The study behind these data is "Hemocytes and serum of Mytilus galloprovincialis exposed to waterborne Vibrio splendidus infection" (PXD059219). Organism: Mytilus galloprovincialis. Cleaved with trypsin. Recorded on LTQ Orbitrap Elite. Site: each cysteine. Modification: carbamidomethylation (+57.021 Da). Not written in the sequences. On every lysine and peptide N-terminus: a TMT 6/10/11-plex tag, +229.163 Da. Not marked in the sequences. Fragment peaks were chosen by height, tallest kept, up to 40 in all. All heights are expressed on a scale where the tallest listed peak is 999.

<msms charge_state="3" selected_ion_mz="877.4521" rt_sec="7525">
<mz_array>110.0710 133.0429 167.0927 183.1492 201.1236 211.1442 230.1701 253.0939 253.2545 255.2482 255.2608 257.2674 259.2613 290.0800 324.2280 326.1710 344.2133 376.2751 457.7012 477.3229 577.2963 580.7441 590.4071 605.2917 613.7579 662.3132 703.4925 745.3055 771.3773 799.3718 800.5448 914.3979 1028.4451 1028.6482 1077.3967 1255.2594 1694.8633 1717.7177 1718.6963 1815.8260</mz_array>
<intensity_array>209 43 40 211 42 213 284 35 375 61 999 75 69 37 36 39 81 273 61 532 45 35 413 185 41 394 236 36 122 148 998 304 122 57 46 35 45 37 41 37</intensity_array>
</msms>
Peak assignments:
y1 +K	376.2751
y2 +T	477.3229
y3 +I	590.4071
y4 +L	703.4925
y5 +P	800.5448
y7 +DI	1028.6482
b1 +N	344.2133
b3 +TC	605.2917
b4 +G	662.3132
b5 +H	799.3718
b6 +D	914.3979
b6^2	457.7012
b7 +N	1028.4451
b11^2	745.3055
b13 +ID	1717.7177
a3	577.2963
a5	771.3773
int(IP-28)	183.1492
int(IP)	211.1442
int(HD)	253.0939
int(CE)	290.0800
int(IPL)	324.2280
int(DIP)	326.1710
Imm-H	110.0710
Imm-C(cam)	133.0429
cleaved tag	230.1701
Possible peptides:
- NTCGHDNCETAIDIPLITK	confident
Mods: only the fixed ones | Chemical formula: C105[13C]8H186N28[15N]2O37S2 | Cleavages seen: 14 of 18 | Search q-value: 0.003 | Neutral mass: 2629.334 Da | Cleavage: one end was not made by the enzyme